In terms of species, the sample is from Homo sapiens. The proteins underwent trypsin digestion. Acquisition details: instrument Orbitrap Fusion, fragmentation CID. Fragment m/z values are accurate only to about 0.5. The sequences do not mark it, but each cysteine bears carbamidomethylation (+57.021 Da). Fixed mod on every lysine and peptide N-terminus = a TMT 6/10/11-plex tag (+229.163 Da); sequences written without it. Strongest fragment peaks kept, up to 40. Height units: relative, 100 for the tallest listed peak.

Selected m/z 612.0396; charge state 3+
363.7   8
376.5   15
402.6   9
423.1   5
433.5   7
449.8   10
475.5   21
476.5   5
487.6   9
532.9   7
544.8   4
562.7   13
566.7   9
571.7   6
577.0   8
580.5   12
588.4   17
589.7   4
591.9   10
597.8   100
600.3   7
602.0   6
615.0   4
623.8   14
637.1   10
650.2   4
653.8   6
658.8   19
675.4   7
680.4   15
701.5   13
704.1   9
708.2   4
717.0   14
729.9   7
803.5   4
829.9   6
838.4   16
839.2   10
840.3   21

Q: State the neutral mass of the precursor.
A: 1833.097 Da, from (m/z − 1.00728) × 3.

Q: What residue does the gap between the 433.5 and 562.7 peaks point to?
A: Taking the difference yields 129.2, in agreement with glutamate (E), residue mass 129.0.

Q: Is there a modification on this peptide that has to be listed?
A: No, there is none to report.

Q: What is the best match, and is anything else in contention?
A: GDKITWIEGK
P(correct): 99%

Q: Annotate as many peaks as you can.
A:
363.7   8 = n/a
376.5   15 = y1
402.6   9 = b2
423.1   5 = n/a
433.5   7 = y2
449.8   10 = n/a
475.5   21 = n/a
476.5   5 = n/a
487.6   9 = b5²⁺
532.9   7 = n/a
544.8   4 = n/a
562.7   13 = y3
566.7   9 = n/a
571.7   6 = n/a
577.0   8 = n/a
580.5   12 = b6²⁺
588.4   17 = n/a
589.7   4 = n/a
591.9   10 = n/a
597.8   100 = n/a
600.3   7 = n/a
602.0   6 = n/a
615.0   4 = n/a
623.8   14 = n/a
637.1   10 = b7²⁺
650.2   4 = n/a
653.8   6 = n/a
658.8   19 = n/a
675.4   7 = n/a
680.4   15 = n/a
701.5   13 = b8²⁺
704.1   9 = n/a
708.2   4 = n/a
717.0   14 = n/a
729.9   7 = n/a
803.5   4 = n/a
829.9   6 = n/a
838.4   16 = n/a
839.2   10 = n/a
840.3   21 = n/a

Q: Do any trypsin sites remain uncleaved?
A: 1; cleavage was missed after K3.

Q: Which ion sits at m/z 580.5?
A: The identity of the m/z 580.5 peak is b6²⁺: the first 6 residues (GDKITW), charge 2+.

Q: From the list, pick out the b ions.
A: b2, b5, b6, b7 and b8.